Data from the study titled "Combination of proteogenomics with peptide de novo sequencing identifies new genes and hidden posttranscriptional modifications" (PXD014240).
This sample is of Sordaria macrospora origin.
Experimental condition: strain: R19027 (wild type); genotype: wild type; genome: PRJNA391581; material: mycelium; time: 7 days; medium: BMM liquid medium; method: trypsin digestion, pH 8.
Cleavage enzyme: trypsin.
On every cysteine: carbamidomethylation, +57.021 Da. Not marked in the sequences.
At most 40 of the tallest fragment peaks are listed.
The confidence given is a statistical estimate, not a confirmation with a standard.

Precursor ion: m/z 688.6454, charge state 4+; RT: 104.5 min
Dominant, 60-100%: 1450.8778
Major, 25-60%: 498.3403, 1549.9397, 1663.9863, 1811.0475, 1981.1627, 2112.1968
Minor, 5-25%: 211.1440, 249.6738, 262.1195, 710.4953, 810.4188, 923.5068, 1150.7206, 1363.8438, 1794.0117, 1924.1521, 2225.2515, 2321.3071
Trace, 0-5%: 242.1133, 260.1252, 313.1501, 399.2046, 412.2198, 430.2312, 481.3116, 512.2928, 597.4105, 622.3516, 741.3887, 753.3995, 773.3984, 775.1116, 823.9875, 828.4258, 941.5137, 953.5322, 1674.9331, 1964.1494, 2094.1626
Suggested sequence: AVTGTPIMGLFNVSGRPLTELVPLIR (0.99)
Modifications: none
Molecular formula: C125H211N33O34S
Calculated monoisotopic mass: 2750.5517 Da
Precursor error: +0.3 ppm
Backbone bonds with an ion: 13 of 25
Matched peaks:
- int PI, 211.1440
- int TGT-H2O, 242.1133
- y4²⁺, 249.6738
- int TGT, 260.1252
- int FN, 262.1195
- int PIMG, 399.2046
- b5-H2O, 412.2198
- b5, 430.2312
- y4-NH3, 481.3116
- y4, 498.3403
- int PIMGL, 512.2928
- y5, 597.4105
- b7-H2O, 622.3516
- y6, 710.4953
- b8-H2O, 753.3995
- b9-H2O, 810.4188
- y15-NH3²⁺, 823.9875
- b9, 828.4258
- b10-H2O, 923.5068
- b10, 941.5137
- y10, 1150.7206
- y12, 1363.8438
- y13, 1450.8778
- y14, 1549.9397
- y15, 1663.9863
- y16-NH3, 1794.0117
- y16, 1811.0475
- y17, 1924.1521
- y18-NH3, 1964.1494
- y18, 1981.1627
- y19-H2O, 2094.1626
- y19, 2112.1968